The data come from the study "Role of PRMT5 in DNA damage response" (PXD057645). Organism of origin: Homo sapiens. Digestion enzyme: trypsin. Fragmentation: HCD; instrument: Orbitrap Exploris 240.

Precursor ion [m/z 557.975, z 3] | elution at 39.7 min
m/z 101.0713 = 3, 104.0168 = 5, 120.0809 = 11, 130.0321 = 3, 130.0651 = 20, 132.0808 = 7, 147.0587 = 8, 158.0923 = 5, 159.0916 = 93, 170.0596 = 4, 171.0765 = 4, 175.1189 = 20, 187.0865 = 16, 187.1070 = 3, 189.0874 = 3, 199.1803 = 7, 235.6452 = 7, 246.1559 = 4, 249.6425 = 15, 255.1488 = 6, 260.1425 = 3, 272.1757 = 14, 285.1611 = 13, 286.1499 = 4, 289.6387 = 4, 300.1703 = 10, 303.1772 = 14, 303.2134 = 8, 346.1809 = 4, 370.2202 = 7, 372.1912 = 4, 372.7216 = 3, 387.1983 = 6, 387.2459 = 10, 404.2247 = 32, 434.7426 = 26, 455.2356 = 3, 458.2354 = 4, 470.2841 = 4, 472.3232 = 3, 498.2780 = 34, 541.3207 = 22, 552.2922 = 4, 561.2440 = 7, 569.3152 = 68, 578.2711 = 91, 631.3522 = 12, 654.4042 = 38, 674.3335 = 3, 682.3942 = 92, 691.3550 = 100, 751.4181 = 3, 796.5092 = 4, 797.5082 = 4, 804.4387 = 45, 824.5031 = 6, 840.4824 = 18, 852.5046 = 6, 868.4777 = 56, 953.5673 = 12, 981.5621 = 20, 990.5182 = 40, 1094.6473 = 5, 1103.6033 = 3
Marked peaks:
175.1189: y1
246.1559: y2
303.1772: y3
404.2247: y4
578.2711: y5
289.6387: y5(2+)
691.3550: y6
346.1809: y6(2+)
804.4387: y7
990.5182: y8
1103.6033: y9
370.2202: b3
498.2780: b4
249.6425: b4(2+)
569.3152: b5
285.1611: b5(2+)
682.3942: b6
868.4777: b7
434.7426: b7(2+)
981.5621: b8
1094.6473: b9
158.0923: y1-NH3
286.1499: y3-NH3
387.1983: y4-NH3
561.2440: y5-NH3
674.3335: y6-NH3
120.0809: b2-NH3(2+)
470.2841: a4
541.3207: a5
654.4042: a6
840.4824: a7
953.5673: a8
272.1757: int(IW-CO)
300.1703: int(IW)
101.0713: Imm-Q
159.0916: Imm-W
Possible identities:
- RVNQAIWLLC(+71.04)TGAR (90%)
Mods: propionamide on C10 | Molecular formula: C73H122N24O19S | Explained intensity: 85% | Protein: Small ribosomal subunit protein uS7 (RPS5, P46782) | Taxon: Homo sapiens | Precursor neutral mass: 1670.903 Da